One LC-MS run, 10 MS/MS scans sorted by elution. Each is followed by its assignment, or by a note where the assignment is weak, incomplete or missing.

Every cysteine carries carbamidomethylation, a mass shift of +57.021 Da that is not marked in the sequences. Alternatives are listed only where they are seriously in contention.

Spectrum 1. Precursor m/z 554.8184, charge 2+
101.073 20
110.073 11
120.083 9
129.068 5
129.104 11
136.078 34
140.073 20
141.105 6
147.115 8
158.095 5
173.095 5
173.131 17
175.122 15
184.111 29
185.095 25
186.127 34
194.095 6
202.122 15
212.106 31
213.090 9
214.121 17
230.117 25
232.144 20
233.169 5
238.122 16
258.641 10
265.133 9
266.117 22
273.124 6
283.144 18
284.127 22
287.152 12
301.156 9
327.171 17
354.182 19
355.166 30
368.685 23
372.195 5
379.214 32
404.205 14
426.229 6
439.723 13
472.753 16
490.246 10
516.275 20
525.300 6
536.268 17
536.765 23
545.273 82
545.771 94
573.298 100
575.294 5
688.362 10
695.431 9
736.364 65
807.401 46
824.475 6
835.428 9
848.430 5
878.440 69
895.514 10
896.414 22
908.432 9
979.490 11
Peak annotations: 147.115: y1+ | 695.431: y6+ | 824.475: y7+ | 895.514: y8+ | 214.121: b2+ | 129.104: y1-H2O+ | 472.753: b9-H2O++ | 186.127: a2+ | 101.073: immonium Q | 110.073: immonium H
Call: VNAEVQLHAK
Estimated confidence: high, 90%
Bonds covered: 4 of 9 | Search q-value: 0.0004 | Source protein: Argininosuccinate synthase (argG, A0A1D2L779)
Likely interfering peptide: QTAAYGHFGR, 2+, precursor 554.28. Ions: 175.122: y1+ | 230.117: b2+ | 232.144: y2+ | 301.156: b3+ | 372.195: b4+ | 379.214: y3+ | 516.275: y4+ | 573.298: y5+ | 736.364: y6+ | 807.401: y7+ | 878.440: y8+ | 979.490: y9+

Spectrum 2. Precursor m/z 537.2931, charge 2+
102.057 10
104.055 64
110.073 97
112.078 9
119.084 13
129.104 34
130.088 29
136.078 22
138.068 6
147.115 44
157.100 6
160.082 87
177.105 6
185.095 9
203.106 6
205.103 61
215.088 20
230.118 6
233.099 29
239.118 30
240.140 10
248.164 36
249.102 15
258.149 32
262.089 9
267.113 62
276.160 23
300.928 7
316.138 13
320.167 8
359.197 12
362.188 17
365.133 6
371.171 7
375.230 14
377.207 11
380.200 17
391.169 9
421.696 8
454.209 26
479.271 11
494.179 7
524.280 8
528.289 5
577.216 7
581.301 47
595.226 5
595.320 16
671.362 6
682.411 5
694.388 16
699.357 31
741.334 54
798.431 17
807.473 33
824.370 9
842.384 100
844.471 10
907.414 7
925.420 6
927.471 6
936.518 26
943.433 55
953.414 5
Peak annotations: 147.115: y1+ | 276.160: y2+ | 375.230: y3+ | 595.320: y5+ | 694.388: y6+ | 807.473: y7+ | 936.518: y8+ | 267.113: b2+ | 380.200: b3+ | 479.271: b4+ | 240.140: b4++ | 699.357: b6+ | 798.431: b7+ | 927.471: b8+ | 129.104: y1-H2O+ | 130.088: y1-NH3+ | 258.149: y2-H2O+ | 249.102: b2-H2O+ | 362.188: b3-H2O+ | 239.118: a2+ | 671.362: a6+ | 528.289: parent-H2O++ | 320.167: int. VGY | 102.057: immonium E | 110.073: immonium H | 136.078: immonium Y
Call: HEIVGYVEK
Estimated confidence: very high, 99%
Bonds covered: 7 of 8 | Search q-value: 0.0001 | Source protein: Large ribosomal subunit protein bL17 (rplQ, A0A1D2LJE7)
Likely interfering peptide: MTTCGFETK, 2+, precursor 537.74. Ions: 233.099: b2+ | 248.164: y2+ | 377.207: y3+ | 494.179: b4+ | 524.280: y4+ | 581.301: y5+ | 741.334: y6+ | 842.384: y7+ | 943.433: y8+

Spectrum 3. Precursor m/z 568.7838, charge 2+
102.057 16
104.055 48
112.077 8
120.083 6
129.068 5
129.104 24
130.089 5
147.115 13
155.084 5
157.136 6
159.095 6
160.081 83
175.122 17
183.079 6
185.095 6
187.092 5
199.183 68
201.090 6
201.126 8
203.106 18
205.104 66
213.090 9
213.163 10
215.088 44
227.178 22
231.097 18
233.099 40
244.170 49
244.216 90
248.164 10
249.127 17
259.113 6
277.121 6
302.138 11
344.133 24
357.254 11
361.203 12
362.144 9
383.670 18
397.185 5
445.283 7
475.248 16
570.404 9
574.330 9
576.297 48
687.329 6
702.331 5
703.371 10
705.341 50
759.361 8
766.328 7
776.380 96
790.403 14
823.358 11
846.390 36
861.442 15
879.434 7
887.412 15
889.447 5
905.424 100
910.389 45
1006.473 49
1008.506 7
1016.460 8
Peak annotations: 175.122: y1+ | 766.328: y6+ | 383.670: y6++ | 823.358: y7+ | 910.389: y8+ | 227.178: b2+ | 702.331: y6-CH4SO+ | 759.361: y7-CH4SO+ | 846.390: y8-CH4SO+ | 199.183: a2+ | 102.057: immonium E | 104.055: immonium M
Call: IISGPEMM[Oxidation]SR
Estimated confidence: low, 45%
Next best: IISGPEM[Oxidation]MSR (low, 45%)
These differ only in where the modification sits.
Source protein: Ribonuclease J (rnjB, A0A1D2KR52)
Likely interfering peptide: MTEAETNWR, 2+, precursor 569.26. Ions: 233.099: b2+ | 361.203: y2+ | 362.144: b3+ | 475.248: y3+ | 576.297: y4+ | 705.341: y5+ | 776.380: y6+ | 905.424: y7+ | 1006.473: y8+

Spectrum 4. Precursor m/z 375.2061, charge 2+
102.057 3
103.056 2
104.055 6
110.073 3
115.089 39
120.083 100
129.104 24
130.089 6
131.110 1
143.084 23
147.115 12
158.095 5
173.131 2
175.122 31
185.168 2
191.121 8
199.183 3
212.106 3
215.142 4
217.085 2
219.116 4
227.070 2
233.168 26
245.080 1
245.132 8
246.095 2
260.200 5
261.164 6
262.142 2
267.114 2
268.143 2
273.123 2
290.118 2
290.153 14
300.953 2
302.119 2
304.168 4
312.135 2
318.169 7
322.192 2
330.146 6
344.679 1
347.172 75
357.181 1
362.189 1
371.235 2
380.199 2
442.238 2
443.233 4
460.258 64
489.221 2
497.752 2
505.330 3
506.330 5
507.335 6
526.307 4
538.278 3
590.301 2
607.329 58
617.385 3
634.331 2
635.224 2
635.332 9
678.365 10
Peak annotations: 175.122: y1+ | 347.172: y3+ | 607.329: y5+ | 304.168: y5++ | 678.365: y6+ | 143.084: b2+ | 290.153: b3+ | 460.258: b5+ | 158.095: y1-NH3+ | 273.123: y2-NH3+ | 330.146: y3-NH3+ | 443.233: y4-NH3+ | 590.301: y5-NH3+ | 115.089: a2+ | 191.121: int. AF-CO | 219.116: int. AF | 233.168: int. FL-CO | 261.164: int. FL | 120.083: immonium F
Call: AAFLGDR
Estimated confidence: very high, 99%
Bonds covered: 6 of 6 | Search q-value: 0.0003 | Source protein: phosphoenolpyruvate--glycerone phosphotransferase (dhaL, A0A1D2KTQ8)

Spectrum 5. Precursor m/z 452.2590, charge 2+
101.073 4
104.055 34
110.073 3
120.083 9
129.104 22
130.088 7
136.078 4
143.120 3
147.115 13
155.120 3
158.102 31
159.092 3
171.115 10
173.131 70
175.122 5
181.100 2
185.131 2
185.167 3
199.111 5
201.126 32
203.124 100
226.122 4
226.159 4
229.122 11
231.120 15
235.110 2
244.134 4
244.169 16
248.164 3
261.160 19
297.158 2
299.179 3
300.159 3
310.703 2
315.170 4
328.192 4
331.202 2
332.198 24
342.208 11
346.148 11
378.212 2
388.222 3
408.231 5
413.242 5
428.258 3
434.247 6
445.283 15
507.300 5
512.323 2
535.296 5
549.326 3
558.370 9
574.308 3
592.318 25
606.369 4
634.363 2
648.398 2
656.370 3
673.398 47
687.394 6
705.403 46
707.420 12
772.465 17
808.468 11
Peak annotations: 147.115: y1+ | 261.160: y2+ | 332.198: y3+ | 445.283: y4+ | 558.370: y5+ | 673.398: y6+ | 772.465: y7+ | 231.120: b2+ | 346.148: b3+ | 129.104: y1-H2O+ | 130.088: y1-NH3+ | 244.134: y2-NH3+ | 315.170: y3-NH3+ | 428.258: y4-NH3+ | 656.370: y6-NH3+ | 203.124: a2+ | 185.131: int. IA | 201.126: int. DI-CO | 229.122: int. DI | 299.179: int. IAN | 328.192: int. VDI | 342.208: int. DII | 413.242: int. DIIA | 104.055: immonium M
Call: MVDIIANK
Estimated confidence: very high, 99%
Bonds covered: 7 of 7 | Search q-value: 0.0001

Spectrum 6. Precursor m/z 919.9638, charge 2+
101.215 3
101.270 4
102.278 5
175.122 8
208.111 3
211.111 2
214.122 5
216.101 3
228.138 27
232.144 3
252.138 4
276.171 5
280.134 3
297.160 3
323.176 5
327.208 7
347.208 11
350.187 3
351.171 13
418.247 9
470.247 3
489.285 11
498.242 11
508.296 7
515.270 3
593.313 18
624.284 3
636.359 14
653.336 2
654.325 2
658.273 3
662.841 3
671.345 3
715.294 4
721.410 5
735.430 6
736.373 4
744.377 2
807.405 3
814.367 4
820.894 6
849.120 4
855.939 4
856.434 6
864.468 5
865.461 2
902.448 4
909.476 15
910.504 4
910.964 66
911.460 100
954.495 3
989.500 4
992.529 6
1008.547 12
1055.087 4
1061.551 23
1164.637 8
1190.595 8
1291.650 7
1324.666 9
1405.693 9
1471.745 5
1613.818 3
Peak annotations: 175.122: y1+ | 232.144: y2+ | 593.313: y5+ | 721.410: y6+ | 909.476: y8+ | 1008.547: y9+ | 1164.637: y11+ | 1324.666: y12+ | 662.841: y12++ | 1471.745: y13+ | 736.373: y13++ | 1613.818: y15+ | 807.405: y15++ | 855.939: y16++ | 297.160: b3+ | 515.270: b5+ | 654.325: y12-NH3++ | 208.111: b2-H2O+ | 280.134: b3-NH3+ | 350.187: b4-H2O+ | 351.171: b4-NH3+ | 498.242: b5-NH3+ | 658.273: b6-NH3+ | 715.294: b7-NH3+ | 814.367: b8-NH3+ | 910.964: parent-H2O++ | 911.460: parent-NH3++ | 327.208: int. KPT | 856.434: y16++ isotope
Call: QPAAFCGVVGMKPTYGR
Estimated confidence: high, 90%
Bonds covered: 12 of 16 | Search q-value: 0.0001 | Source protein: Glutamyl-tRNA(Gln) amidotransferase subunit A (gatA, A0A1D2L951)

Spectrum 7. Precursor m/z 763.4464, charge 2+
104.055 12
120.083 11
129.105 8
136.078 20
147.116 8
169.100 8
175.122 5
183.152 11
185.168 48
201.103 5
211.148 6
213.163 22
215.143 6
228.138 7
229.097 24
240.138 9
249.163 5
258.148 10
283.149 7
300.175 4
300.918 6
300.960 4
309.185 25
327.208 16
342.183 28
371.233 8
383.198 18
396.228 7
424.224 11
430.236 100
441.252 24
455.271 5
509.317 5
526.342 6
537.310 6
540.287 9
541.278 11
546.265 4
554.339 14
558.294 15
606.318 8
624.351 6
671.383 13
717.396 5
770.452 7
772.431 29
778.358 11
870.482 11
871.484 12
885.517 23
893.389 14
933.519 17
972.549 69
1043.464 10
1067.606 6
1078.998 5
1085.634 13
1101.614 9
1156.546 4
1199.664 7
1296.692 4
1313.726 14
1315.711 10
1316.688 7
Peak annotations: 147.116: y1+ | 430.236: y4+ | 558.294: y5+ | 671.383: y6+ | 772.431: y7+ | 885.517: y8+ | 972.549: y9+ | 1085.634: y10+ | 1313.726: y12+ | 213.163: b2+ | 327.208: b3+ | 441.252: b4+ | 554.339: b5+ | 129.105: y1-H2O+ | 258.148: y2-H2O+ | 540.287: y5-H2O+ | 1296.692: y12-NH3+ | 424.224: b4-NH3+ | 537.310: b5-NH3+ | 624.351: b6-NH3+ | 185.168: a2+ | 526.342: a5+ | 201.103: int. NN-CO | 215.143: int. LT | 228.138: int. IN | 229.097: int. NN | 342.183: int. INN | 396.228: int. IQPG | 455.271: int. INNL
Call: VINNLSLTIQPGEK
Estimated confidence: very high, 99%
Bonds covered: 10 of 13 | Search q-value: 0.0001

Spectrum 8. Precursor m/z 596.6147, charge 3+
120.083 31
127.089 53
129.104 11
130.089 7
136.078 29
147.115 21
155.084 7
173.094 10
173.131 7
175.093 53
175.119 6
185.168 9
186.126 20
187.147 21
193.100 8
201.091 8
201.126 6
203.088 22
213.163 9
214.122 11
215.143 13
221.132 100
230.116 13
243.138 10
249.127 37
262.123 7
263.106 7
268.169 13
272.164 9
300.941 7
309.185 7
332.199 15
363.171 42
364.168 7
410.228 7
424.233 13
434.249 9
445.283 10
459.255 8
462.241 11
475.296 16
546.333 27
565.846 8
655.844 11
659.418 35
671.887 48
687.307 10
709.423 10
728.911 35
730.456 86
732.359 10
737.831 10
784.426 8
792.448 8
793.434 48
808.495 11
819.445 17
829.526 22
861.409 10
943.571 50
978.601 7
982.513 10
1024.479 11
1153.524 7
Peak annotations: 175.119: y1+ | 459.255: y3+ | 732.359: y5+ | 861.409: y6+ | 1024.479: y7+ | 1153.524: y8+ | 687.307: y10++ | 737.831: y11++ | 201.091: b2+ | 173.094: a2+ | 120.083: immonium F | 136.078: immonium Y
Call: EAITGYEYESWHFR
Estimated confidence: high, 90%
Bonds covered: 9 of 13 | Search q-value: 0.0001

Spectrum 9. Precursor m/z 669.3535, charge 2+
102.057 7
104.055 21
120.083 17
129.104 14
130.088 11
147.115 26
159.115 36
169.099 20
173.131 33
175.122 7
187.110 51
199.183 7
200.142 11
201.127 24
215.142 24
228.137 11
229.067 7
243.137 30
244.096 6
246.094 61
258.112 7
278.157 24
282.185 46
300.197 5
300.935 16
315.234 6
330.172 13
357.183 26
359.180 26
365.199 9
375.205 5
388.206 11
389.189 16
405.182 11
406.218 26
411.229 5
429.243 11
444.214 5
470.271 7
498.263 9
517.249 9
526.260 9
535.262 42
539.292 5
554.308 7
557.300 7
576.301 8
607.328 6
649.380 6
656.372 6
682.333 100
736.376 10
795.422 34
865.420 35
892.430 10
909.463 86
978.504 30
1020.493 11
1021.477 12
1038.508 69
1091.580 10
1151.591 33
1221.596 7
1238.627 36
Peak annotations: 147.115: y1+ | 278.157: y2+ | 406.218: y3+ | 535.262: y4+ | 682.333: y5+ | 795.422: y6+ | 909.463: y7+ | 1038.508: y8+ | 1151.591: y9+ | 576.301: y9++ | 1238.627: y10+ | 187.110: b2+ | 300.197: b3+ | 429.243: b4+ | 656.372: b6+ | 129.104: y1-H2O+ | 130.088: y1-NH3+ | 388.206: y3-H2O+ | 389.189: y3-NH3+ | 517.249: y4-H2O+ | 892.430: y7-NH3+ | 1020.493: y8-H2O+ | 1021.477: y8-NH3+ | 1221.596: y10-NH3+ | 169.099: b2-H2O+ | 282.185: b3-H2O+ | 411.229: b4-H2O+ | 526.260: b5-NH3+ | 159.115: a2+ | 173.131: int. SL-CO | 200.142: int. NL-CO | 201.127: int. SL | 215.142: int. LE-CO | 228.137: int. NL | 243.137: int. LE | 244.096: int. EN | 258.112: int. EQ | 330.172: int. SLE | 357.183: int. LEN | 375.205: int. NLF | 405.182: int. FEQ | 444.214: int. SLEN | 470.271: int. LENL | 102.057: immonium E | 104.055: immonium M | 120.083: immonium F
Call: VSLENLFEQMK
Estimated confidence: very high, 99%
Bonds covered: 10 of 10 | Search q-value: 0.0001 | Source protein: Translation initiation factor IF-2 (infB, A0A1D2K5S3)

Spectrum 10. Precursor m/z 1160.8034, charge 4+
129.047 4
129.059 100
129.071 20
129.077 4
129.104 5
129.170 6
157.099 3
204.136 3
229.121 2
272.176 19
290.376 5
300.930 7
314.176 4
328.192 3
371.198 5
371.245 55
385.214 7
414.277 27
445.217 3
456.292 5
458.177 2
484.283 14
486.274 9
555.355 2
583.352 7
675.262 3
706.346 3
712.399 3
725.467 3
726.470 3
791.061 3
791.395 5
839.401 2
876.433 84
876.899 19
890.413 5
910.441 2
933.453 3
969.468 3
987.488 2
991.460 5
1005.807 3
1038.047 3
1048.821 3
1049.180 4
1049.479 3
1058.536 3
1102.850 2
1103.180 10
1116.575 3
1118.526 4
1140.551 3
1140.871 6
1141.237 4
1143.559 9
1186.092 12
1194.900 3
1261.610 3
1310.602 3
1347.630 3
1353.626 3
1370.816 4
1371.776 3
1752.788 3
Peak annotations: 839.401: y6+ | 910.441: y7+ | 706.346: y11++ | 1752.788: y14+ | 876.899: y14++ | 933.453: y15++ | 1186.092: y20++ | 791.061: y20+++ | 1102.850: y28+++ | 1140.551: y29+++ | 1194.900: y30+++ | 157.099: b2+ | 371.198: b4+ | 484.283: b5+ | 583.352: b6+ | 712.399: b7+ | 987.488: b9+ | 1058.536: b10+ | 129.104: a2+ | 456.292: a5+ | 555.355: a6+ | 791.395: y20+++ isotope
Call: GVVDLVEM[Oxidation]QAYLYENELGDDPHTVAIPEDMQELAEEYRDK
Estimated confidence: high, 90%
Bonds covered: 15 of 39 | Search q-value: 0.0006 | Source protein: Elongation factor G (fusA, A0A1D2JVD7)

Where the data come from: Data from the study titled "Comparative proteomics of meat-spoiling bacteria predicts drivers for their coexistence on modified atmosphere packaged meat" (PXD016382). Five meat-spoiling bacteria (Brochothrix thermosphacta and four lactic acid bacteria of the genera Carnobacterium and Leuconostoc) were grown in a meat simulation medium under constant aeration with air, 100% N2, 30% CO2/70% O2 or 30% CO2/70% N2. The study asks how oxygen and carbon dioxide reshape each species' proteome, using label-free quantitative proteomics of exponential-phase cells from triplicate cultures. Sample conditions: material: bacterial cells; medium: meat simulation medium; time: exponential growth phase. The digest was prepared with trypsin. Which instrument and fragmentation? Q Exactive HF-X and HCD.